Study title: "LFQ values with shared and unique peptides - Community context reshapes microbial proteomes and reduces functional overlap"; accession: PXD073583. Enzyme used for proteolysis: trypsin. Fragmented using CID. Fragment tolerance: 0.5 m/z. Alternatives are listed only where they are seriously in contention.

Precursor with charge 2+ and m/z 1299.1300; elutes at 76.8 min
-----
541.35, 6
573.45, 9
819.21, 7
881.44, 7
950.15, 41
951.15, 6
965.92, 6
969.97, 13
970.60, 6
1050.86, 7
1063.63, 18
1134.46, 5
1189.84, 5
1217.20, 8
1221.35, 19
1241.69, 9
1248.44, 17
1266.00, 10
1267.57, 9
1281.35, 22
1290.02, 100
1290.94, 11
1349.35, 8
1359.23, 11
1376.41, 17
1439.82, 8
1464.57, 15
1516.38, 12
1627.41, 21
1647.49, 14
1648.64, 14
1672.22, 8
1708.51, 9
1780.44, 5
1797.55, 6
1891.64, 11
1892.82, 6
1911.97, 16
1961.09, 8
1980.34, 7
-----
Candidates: {"AEISDVANAVYDGASAIMLSGESAAGK": 0.90}
Modified residues: none | Formula: C109H177N29O42S | Mass error: +4.9 ppm | Explained intensity: 65% | Protein match: Pyruvate kinase (SAMN02745229_03024, A0A1M6ASV9) | Position in protein: 291-317 | Observed mass: 2596.245 Da | Order not fixed by the main ion series: A1-N8, A9-V10, G13-A14, A16-I17, S20-K27
Explained peaks: 819.21 [y9+] | 950.15 [y10+] | 951.15 [y10+ M+1] | 1134.46 [y12+] | 1189.84 [y25-H2O++] | 1221.35 [y13+] | 1248.44 [b12+] | 1290.02 [parent-H2O++] | 1349.35 [y15+] | 1359.23 [b14-NH3+] | 1376.41 [b14+] | 1464.57 [y16+] | 1516.38 [b16-H2O+] | 1627.41 [y17+] | 1647.49 [b17+] | 1648.64 [b17+ M+1] | 1708.51 [y18-H2O+] | 1780.44 [y19-NH3+] | 1797.55 [y19+] | 1891.64 [b19+] | 1892.82 [b19+ M+1]